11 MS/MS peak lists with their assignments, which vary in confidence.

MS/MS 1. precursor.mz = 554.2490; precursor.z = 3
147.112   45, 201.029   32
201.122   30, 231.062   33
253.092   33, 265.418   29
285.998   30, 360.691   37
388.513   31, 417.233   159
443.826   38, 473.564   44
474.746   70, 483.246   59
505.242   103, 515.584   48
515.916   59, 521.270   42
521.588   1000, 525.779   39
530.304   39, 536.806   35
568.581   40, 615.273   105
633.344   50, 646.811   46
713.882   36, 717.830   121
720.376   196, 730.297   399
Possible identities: no confident match

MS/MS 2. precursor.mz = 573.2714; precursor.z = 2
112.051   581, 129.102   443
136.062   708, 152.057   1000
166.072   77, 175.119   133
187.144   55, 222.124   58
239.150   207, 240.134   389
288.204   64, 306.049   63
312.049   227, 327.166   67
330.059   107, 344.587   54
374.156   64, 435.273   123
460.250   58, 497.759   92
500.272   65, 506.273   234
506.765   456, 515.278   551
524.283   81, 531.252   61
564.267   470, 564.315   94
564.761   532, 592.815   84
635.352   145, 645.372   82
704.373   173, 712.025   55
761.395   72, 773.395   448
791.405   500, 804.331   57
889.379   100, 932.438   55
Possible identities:
* QKSS[+79.9663]AEFLR, 0.95
Theoretical neutral mass: 1144.5278 Da | Intensity explained: 35% | Backbone bonds with an ion: 6 of 8
Assignments:
m/z 175.119: y1
m/z 239.150: b2-H2O
m/z 240.134: b2-NH3
m/z 288.204: y2
m/z 327.166: b3-NH3
m/z 435.273: y3
m/z 460.250: y8-H3PO4^2
m/z 524.283: precursor-H3PO4^2
m/z 564.267: precursor-H2O^2
m/z 564.315: y4
m/z 564.761: precursor-NH3^2
m/z 635.352: y5
m/z 704.373: y6-H3PO4
m/z 791.405: y7-H3PO4
m/z 889.379: y7

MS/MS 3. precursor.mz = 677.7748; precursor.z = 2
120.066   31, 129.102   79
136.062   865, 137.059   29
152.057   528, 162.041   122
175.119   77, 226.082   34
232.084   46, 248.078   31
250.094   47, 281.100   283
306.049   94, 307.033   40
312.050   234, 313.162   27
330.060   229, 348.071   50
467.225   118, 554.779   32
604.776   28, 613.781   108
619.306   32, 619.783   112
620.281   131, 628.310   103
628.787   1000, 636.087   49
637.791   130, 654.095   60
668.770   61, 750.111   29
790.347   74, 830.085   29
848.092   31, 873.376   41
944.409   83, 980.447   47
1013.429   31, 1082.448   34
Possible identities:
* RSS[+79.9663]AGSFDYER, 0.70
* RS[+79.9663]SAGSFDYER, 0.30
Localization is not certain.
Assignments (first sequence):
m/z 175.119: y1
m/z 313.162: b3-H3PO4
m/z 467.225: y3
m/z 628.787: precursor-H3PO4^2
m/z 668.770: precursor-H2O^2
m/z 790.347: b8-H3PO4
m/z 873.376: y7
m/z 944.409: y8
m/z 1013.429: y9-H3PO4
m/z 1082.448: b10-H3PO4

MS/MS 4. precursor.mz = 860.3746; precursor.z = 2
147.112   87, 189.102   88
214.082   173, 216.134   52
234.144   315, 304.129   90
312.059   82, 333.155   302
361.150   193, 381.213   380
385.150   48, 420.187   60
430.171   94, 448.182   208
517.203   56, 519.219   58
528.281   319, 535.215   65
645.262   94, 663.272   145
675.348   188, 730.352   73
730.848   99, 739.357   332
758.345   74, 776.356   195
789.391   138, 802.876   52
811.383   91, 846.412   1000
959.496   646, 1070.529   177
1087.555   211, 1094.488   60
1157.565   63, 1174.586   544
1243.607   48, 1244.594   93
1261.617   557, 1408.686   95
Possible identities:
* SGS[+79.9663]FSSQLGNFFFSK, 0.80
* S[+79.9663]GSFSSQLGNFFFSK, 0.20
Localization is not certain.
Assignments (first sequence):
m/z 147.112: y1
m/z 214.082: b3-H3PO4
m/z 216.134: y2-H2O
m/z 234.144: y2
m/z 312.059: b3
m/z 361.150: b4-H3PO4
m/z 381.213: y3
m/z 448.182: b5-H3PO4
m/z 528.281: y4
m/z 535.215: b6-H3PO4
m/z 663.272: b7-H3PO4
m/z 675.348: y5
m/z 739.357: y13-H3PO4^2
m/z 776.356: b8-H3PO4
m/z 789.391: y6
m/z 811.383: precursor-H3PO4^2
m/z 846.412: y7
m/z 959.496: y8
m/z 1070.529: y9-NH3
m/z 1087.555: y9
m/z 1094.488: b11-H3PO4
m/z 1157.565: y10-NH3
m/z 1174.586: y10
m/z 1243.607: y11-H2O
m/z 1244.594: y11-NH3
m/z 1261.617: y11
m/z 1408.686: y12

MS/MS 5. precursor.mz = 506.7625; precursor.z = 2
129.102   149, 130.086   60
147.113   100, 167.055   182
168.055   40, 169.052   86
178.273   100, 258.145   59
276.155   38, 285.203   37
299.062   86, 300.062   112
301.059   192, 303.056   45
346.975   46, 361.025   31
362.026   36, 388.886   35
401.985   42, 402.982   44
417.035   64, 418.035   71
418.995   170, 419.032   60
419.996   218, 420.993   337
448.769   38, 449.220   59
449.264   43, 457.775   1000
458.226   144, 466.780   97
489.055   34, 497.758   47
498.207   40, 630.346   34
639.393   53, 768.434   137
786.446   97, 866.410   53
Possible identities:
* KRTAS[+79.9663]LEK, 0.55
* KRT[+79.9663]ASLEK, 0.45
Localization is not certain.
Assignments (first sequence):
m/z 129.102: y1-H2O
m/z 130.086: y1-NH3
m/z 147.113: y1
m/z 258.145: y2-H2O
m/z 276.155: y2
m/z 285.203: b2
m/z 457.775: precursor-H3PO4^2
m/z 497.758: precursor-H2O^2
m/z 630.346: y6-H3PO4
m/z 639.393: b6-H3PO4
m/z 768.434: b7-H3PO4
m/z 786.446: y7-H3PO4
m/z 866.410: b7

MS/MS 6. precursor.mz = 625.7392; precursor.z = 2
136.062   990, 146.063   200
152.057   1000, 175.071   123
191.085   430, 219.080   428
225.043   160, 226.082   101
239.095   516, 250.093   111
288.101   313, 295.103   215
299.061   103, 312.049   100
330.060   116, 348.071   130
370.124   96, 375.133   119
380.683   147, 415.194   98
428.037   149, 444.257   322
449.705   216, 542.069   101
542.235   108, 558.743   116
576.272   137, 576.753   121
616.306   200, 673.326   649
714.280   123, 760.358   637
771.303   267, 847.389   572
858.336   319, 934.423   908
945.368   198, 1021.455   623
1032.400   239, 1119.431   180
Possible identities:
* MSSSSGGDSIS[+79.9663]R, 0.60
* MSSSSGGDS[+79.9663]ISR, 0.40
Localization is not certain.
Assignments (first sequence):
m/z 175.071: int(SS)
m/z 191.085: a2
m/z 219.080: b2
m/z 288.101: b3-H2O
m/z 375.133: b4-H2O
m/z 380.683: y8-H3PO4^2
m/z 444.257: y4-H3PO4
m/z 542.235: y4
m/z 576.753: precursor-H3PO4^2
m/z 616.306: y6-H3PO4
m/z 673.326: y7-H3PO4
m/z 714.280: y6
m/z 760.358: y8-H3PO4
m/z 771.303: y7
m/z 847.389: y9-H3PO4
m/z 858.336: y8
m/z 934.423: y10-H3PO4
m/z 945.368: y9
m/z 1021.455: y11-H3PO4
m/z 1032.400: y10
m/z 1119.431: y11

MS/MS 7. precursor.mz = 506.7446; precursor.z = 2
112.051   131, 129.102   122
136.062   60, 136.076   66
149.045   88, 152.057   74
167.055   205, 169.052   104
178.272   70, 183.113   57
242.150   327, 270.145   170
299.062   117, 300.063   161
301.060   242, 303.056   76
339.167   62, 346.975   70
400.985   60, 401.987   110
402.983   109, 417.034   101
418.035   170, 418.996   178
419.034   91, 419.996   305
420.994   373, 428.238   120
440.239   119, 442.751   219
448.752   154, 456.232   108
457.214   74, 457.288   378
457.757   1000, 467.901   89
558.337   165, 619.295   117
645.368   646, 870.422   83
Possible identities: not identified

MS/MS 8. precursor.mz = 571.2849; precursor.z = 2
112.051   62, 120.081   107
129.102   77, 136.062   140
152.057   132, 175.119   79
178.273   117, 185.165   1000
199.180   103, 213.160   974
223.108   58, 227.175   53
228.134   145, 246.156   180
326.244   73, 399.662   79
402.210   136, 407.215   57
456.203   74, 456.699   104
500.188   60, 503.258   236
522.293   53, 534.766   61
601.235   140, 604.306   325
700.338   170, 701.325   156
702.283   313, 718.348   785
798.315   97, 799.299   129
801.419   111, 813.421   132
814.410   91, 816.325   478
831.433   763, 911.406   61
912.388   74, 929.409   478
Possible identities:
* VLLNTTSS[+79.9663]AR, 0.70
* VLLNTTS[+79.9663]SAR, 0.30
Localization is not certain.
Assignments (first sequence):
m/z 175.119: y1
m/z 185.165: a2
m/z 199.180: int(LL-CO)
m/z 213.160: b2
m/z 227.175: int(LL)
m/z 228.134: int(LN)
m/z 246.156: y2
m/z 326.244: b3
m/z 399.662: y7-H2O^2
m/z 402.210: y4-H3PO4
m/z 456.203: y8-H2O^2
m/z 456.699: y8-NH3^2
m/z 500.188: y4
m/z 503.258: y5-H3PO4
m/z 522.293: precursor-H3PO4^2
m/z 601.235: y5
m/z 604.306: y6-H3PO4
m/z 702.283: y6
m/z 718.348: y7-H3PO4
m/z 798.315: y7-H2O
m/z 799.299: y7-NH3
m/z 816.325: y7
m/z 831.433: y8-H3PO4
m/z 911.406: y8-H2O
m/z 912.388: y8-NH3
m/z 929.409: y8

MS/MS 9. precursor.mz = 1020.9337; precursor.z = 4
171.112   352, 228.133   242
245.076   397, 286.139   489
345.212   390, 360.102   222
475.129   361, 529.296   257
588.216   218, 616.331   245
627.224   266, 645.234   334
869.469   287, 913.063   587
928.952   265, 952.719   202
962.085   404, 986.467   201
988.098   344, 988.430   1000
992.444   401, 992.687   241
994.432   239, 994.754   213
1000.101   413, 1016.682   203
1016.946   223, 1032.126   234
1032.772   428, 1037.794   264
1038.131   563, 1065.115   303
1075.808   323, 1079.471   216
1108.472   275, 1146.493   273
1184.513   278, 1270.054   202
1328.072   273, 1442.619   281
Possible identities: none found

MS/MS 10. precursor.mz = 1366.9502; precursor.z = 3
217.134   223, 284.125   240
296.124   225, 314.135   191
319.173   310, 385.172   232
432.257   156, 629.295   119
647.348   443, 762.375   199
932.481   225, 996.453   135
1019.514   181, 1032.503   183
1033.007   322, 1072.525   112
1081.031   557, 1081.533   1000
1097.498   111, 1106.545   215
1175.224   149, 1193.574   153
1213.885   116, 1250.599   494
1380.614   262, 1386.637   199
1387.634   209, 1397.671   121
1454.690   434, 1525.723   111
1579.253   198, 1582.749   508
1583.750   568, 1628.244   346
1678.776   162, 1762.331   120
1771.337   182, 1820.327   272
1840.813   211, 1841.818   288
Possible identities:
* [+42.0106]-SSPFPADTPSSNRPSNSS[+79.9663]PPPSSIGAGFGSSSGLDSQIGSR, 0.45
* [+42.0106]-SSPFPADTPSSNRPS[+79.9663]NSSPPPSSIGAGFGSSSGLDSQIGSR, 0.25
* [+42.0106]-SSPFPADTPSSNRPSNS[+79.9663]SPPPSSIGAGFGSSSGLDSQIGSR, 0.10
* [+42.0106]-SSPFPADT[+79.9663]PSSNRPSNSSPPPSSIGAGFGSSSGLDSQIGSR, 0.10
Localization is not certain.
Assignments (first sequence):
m/z 284.125: int(PAD)
m/z 296.124: b3-H2O
m/z 314.135: b3
m/z 319.173: y3
m/z 385.172: int(PADT)
m/z 432.257: y4
m/z 629.295: b6
m/z 647.348: y6
m/z 762.375: y7
m/z 932.481: y9
m/z 1019.514: y10
m/z 1032.503: y22^2
m/z 1033.007: y22^2 13C
m/z 1072.525: y23-NH3^2
m/z 1081.031: y23^2
m/z 1081.533: y23^2 13C
m/z 1106.545: y11
m/z 1193.574: y12
m/z 1250.599: y13
m/z 1386.637: b13
m/z 1387.634: b13 13C
m/z 1397.671: y14
m/z 1454.690: y15
m/z 1525.723: y16
m/z 1582.749: y17
m/z 1583.750: y17 13C
m/z 1840.813: b18-H3PO4
m/z 1841.818: b18-H3PO4 13C

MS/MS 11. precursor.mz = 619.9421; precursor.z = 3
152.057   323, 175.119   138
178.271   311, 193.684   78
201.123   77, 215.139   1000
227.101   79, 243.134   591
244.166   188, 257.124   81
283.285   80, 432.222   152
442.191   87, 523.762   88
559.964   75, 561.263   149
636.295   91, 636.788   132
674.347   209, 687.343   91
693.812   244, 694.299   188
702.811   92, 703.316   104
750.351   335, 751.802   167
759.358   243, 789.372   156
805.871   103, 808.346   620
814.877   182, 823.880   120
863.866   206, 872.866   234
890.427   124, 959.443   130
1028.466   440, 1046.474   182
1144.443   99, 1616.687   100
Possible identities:
* IEIDDKSS[+79.9663]TDLEQER, 0.85
* IEIDDKS[+79.9663]STDLEQER, 0.10
Localization is not certain.
Theoretical neutral mass: 1856.8041 Da | Intensity explained: 62% | Backbone bonds with an ion: 12 of 14
Assignments (first sequence):
m/z 175.119: y1
m/z 215.139: a2
m/z 243.134: b2
m/z 432.222: y3
m/z 561.263: y4
m/z 636.788: y10^2
m/z 674.347: y5
m/z 694.299: y11^2
m/z 702.811: y12-H3PO4^2
m/z 703.316: y12-H3PO4^2 13C
m/z 751.802: y12^2
m/z 759.358: y13-H3PO4^2
m/z 789.372: y6
m/z 808.346: y13^2
m/z 823.880: y14-H3PO4^2
m/z 863.866: y14-H2O^2
m/z 872.866: y14^2
m/z 890.427: y7
m/z 959.443: y8-H3PO4
m/z 1046.474: y9-H3PO4
m/z 1144.443: y9

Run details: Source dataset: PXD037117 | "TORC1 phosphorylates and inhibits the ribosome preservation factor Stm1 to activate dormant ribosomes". Species listed for the study: Saccharomyces cerevisiae and Homo sapiens. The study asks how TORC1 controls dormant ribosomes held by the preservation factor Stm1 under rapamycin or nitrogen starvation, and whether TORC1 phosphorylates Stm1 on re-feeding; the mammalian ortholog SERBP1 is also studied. Data were collected on Orbitrap Fusion Lumos.